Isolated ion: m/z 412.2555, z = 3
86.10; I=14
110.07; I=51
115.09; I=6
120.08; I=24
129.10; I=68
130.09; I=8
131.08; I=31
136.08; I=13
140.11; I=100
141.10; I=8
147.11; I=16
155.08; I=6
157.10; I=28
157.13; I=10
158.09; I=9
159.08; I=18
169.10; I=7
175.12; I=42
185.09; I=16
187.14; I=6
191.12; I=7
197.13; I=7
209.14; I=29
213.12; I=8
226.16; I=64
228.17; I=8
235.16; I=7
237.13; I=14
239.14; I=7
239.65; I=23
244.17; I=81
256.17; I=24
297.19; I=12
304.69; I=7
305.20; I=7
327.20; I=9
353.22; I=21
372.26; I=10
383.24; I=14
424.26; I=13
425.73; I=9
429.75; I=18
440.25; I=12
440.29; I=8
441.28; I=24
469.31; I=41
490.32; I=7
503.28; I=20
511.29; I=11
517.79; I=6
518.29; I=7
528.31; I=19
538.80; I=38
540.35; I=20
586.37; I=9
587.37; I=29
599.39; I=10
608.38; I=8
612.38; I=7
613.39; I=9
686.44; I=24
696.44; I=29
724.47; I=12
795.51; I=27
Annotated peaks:
y1	147.11
y2	244.17
y3	372.26
y4	469.31
y4++	235.16
y5	540.35
y6	724.47
y7	795.51
y8++	490.32
y10+++	383.24
b2	185.09
b4	440.25
b5	511.29
y1-H2O	129.10
y1-NH3	130.09
y2-H2O	226.16
a2	157.10
internal APK	297.19
internal AK[+56.0262]A	327.20
internal PAK[+56.0262]	353.22
internal PAK[+56.0262]A	424.26
internal K[+56.0262]AK[+56.0262]	440.29
internal PAK[+56.0262]AK[+56.0262]	608.38
First choice: SPAK[+56.0262]AK[+56.0262]APKPK 90%
Theoretical neutral mass: 1233.7445 Da
Precursor error: +0.1 ppm
Share of listed intensity explained: 41%
Backbone bonds with an ion: 10 of 10
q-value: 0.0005
Protein: Histone H1.3 (H1-3, P16402)
Residues: 189-199
Protein's organism: Homo sapiens
Measured neutral mass: 1233.745 Da
Order not fixed by the main ion series: none

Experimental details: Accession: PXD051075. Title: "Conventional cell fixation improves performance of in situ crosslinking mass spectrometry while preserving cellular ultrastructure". The study's record names Escherichia coli and Homo sapiens. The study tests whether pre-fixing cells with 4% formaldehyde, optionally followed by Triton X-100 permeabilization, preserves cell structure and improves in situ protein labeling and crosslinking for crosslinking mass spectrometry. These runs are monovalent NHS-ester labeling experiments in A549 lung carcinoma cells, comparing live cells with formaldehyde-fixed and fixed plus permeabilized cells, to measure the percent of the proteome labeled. Sample conditions: strain: A549; material: cells; treatment: 4% formaldehyde fixation; dose: 1 mM labeling reagent; time: 30 min labeling; medium: Ham's F-12K with 10% FBS. The digest was prepared with trypsin. Setup: Orbitrap Eclipse, HCD.